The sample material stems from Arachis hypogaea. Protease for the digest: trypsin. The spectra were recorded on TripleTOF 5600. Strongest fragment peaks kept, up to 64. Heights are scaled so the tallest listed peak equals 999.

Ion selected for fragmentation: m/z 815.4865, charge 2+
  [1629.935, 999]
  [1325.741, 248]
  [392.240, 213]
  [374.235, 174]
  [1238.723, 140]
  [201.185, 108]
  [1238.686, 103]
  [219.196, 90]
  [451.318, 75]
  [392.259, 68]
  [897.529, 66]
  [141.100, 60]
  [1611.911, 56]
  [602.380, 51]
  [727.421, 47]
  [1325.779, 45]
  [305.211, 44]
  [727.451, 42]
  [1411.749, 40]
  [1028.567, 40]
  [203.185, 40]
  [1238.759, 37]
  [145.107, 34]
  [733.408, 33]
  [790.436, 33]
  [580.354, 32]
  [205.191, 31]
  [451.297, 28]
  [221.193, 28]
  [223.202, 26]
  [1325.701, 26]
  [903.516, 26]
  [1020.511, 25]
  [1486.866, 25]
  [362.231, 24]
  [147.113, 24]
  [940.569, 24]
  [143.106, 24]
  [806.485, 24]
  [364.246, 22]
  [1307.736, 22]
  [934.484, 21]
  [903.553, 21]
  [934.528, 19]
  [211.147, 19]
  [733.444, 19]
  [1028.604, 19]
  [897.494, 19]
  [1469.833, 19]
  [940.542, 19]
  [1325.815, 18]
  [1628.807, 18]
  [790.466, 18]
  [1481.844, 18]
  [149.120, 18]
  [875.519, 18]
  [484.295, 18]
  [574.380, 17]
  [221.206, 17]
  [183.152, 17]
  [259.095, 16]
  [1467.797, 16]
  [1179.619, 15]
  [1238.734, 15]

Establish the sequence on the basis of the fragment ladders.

Precursor at m/z 815.4865 and 2+, hence neutral mass 1628.958 Da.

From a start of water plus a proton (19.018), the y ions read from the C-terminal end:
y1 451.318: +432.300 = K(+304.21)
y2 580.354: +129.036 = E
y3 727.421: +147.067 = F
y5 897.529: +170.108 = a gap that fits A + V, or G + L/I (order open)
y6 1028.567: +131.038 = M
y8 1238.723: +210.156 = a gap that fits L/I + P (order open)
MH+ exceeds the last y ion by 391.24, corresponding to S with the terminal +304.21

b series, read from the N-terminus, starting from a proton (1.007):
b1 392.240: +391.233 = S with the terminal +304.21
b3 602.380: +210.140 = a gap that fits L/I + P (order open)
b4 733.408: +131.028 = M
b5 790.436: +57.028 = G
b6 903.516: +113.080 = L/I
b8 1179.619: +276.103 = a gap that fits E + F (order open)
Whole peptide (MH+, less water) minus the last b ion: 432.34 = K(+304.21)

Combined: (+304.21)-S[gap 210.140]MGLFEK(+304.21). These steps give only the mass of each gap. Any L could be I.

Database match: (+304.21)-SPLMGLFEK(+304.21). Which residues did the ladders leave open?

- PL: calculated 210.137, observed 210.140
Whole peptide: calculated 1628.942 Da, measured 1628.958.

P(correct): 99%
Marked peaks: 305.211 = cleaved tag | 364.246 = a1 | 392.240 = b1 | 451.318 = y1 | 574.380 = a3 | 580.354 = y2 | 602.380 = b3 | 727.421 = y3 | 733.408 = b4 | 790.436 = b5 | 875.519 = a6 | 897.529 = y5 | 903.516 = b6 | 1028.567 = y6 | 1179.619 = b8 | 1238.723 = y8 | 1629.935 = precursor